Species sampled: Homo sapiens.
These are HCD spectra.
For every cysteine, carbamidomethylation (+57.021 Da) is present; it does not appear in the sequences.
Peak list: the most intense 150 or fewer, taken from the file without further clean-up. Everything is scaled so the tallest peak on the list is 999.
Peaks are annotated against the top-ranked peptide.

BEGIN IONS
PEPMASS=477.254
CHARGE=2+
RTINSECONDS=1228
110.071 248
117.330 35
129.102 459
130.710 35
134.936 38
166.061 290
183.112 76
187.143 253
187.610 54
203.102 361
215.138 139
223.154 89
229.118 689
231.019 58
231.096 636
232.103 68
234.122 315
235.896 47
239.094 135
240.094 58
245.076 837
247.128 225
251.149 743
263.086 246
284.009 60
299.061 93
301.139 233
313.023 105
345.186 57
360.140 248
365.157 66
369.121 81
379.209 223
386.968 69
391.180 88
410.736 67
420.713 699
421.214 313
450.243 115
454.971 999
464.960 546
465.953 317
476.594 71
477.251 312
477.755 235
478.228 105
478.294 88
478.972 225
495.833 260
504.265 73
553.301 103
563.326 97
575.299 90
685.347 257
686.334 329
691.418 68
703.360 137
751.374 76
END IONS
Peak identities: 263.086 y2 +ED, 391.180 y3 +K, 504.265 y4 +L, 575.299 y5 +A, 703.360 y6 +Q, 420.713 y7++ +H, 251.149 b2 +IH, 379.209 b3 +Q, 450.243 b4 +A, 563.326 b5 +L, 691.418 b6 +K, 410.736 b7++ +E, 245.076 y2-H2O, 685.347 y6-H2O, 686.334 y6-NH3, 223.154 a2, 477.251 parent++, 110.071 imm(H), 421.214 y7++ iso1, 477.755 parent++ iso1
Interpretation: IHQALKED - near certain
Modified residues: none; Formula: C41H68N12O14; Backbone bonds with an ion: 7 of 7; From protein: Cullin-5 (CUL5, Q93034); Measured neutral mass: 952.493 Da; Residues the ladder does not order: none